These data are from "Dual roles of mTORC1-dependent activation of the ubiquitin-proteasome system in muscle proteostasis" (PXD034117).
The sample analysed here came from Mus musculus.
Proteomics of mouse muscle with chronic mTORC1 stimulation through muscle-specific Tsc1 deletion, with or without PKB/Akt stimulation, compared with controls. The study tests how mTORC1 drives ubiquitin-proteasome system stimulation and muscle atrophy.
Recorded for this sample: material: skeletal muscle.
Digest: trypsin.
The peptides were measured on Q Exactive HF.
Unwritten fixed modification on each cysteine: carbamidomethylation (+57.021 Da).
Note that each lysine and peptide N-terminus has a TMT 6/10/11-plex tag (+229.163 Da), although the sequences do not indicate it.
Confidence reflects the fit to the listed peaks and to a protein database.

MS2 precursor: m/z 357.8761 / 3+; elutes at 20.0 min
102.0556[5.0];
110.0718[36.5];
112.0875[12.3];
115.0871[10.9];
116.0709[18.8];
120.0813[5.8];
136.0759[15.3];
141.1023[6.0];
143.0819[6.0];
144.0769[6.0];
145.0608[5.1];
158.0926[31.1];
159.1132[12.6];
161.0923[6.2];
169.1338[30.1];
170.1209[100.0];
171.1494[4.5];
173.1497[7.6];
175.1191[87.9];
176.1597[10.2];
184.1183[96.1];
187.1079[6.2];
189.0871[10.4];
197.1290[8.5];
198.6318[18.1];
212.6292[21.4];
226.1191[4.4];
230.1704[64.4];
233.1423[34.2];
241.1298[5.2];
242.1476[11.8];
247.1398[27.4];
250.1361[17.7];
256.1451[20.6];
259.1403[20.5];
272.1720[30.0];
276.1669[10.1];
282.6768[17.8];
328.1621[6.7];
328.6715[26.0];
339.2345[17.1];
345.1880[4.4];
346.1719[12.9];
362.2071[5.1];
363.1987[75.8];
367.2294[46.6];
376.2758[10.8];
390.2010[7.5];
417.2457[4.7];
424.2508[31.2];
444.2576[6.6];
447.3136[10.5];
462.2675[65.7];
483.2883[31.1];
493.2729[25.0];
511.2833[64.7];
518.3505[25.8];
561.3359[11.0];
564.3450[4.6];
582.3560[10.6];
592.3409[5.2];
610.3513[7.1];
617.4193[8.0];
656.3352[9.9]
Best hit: HGSVVSTR
Estimated probability: 0.99
Molecular formula: C42[13C]4H79N14[15N]O14
Calculated mass: 1070.6035 Da
Intensity explained: 64%
Bonds covered: 7 of 7
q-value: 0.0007
From protein: Fatty acid-binding protein, heart (Fabp3, P11404)
Taxon: Mus musculus
Cleavage: one end was not made by the enzyme
What each peak is:
102.0556[5.0] [n/a];
110.0718[36.5] [imm(H)];
112.0875[12.3] [imm(R-NH3)];
115.0871[10.9] [n/a];
116.0709[18.8] [n/a];
120.0813[5.8] [n/a];
136.0759[15.3] [n/a];
141.1023[6.0] [n/a];
143.0819[6.0] [n/a];
144.0769[6.0] [n/a];
145.0608[5.1] [internal-GS];
158.0926[31.1] [y1-NH3];
159.1132[12.6] [internal-SV-CO];
161.0923[6.2] [internal-ST-CO];
169.1338[30.1] [n/a];
170.1209[100.0] [n/a];
171.1494[4.5] [n/a];
173.1497[7.6] [n/a];
175.1191[87.9] [y1];
176.1597[10.2] [n/a];
184.1183[96.1] [b1 2+];
187.1079[6.2] [internal-SV];
189.0871[10.4] [internal-ST];
197.1290[8.5] [n/a];
198.6318[18.1] [n/a];
212.6292[21.4] [b2 2+];
226.1191[4.4] [n/a];
230.1704[64.4] [cleaved tag];
233.1423[34.2] [n/a];
241.1298[5.2] [n/a];
242.1476[11.8] [n/a];
247.1398[27.4] [b3-H2O 2+];
250.1361[17.7] [n/a];
256.1451[20.6] [b3 2+];
259.1403[20.5] [y2-NH3];
272.1720[30.0] [n/a];
276.1669[10.1] [y2];
282.6768[17.8] [n/a];
328.1621[6.7] [n/a];
328.6715[26.0] [n/a];
339.2345[17.1] [a1];
345.1880[4.4] [y3-H2O];
346.1719[12.9] [y3-NH3];
362.2071[5.1] [n/a];
363.1987[75.8] [y3];
367.2294[46.6] [b1];
376.2758[10.8] [n/a];
390.2010[7.5] [n/a];
417.2457[4.7] [n/a];
424.2508[31.2] [b2];
444.2576[6.6] [y4-H2O];
447.3136[10.5] [n/a];
462.2675[65.7] [y4];
483.2883[31.1] [a3];
493.2729[25.0] [b3-H2O];
511.2833[64.7] [b3];
518.3505[25.8] [n/a];
561.3359[11.0] [y5];
564.3450[4.6] [n/a];
582.3560[10.6] [a4];
592.3409[5.2] [b4-H2O];
610.3513[7.1] [b4];
617.4193[8.0] [n/a];
656.3352[9.9] [n/a]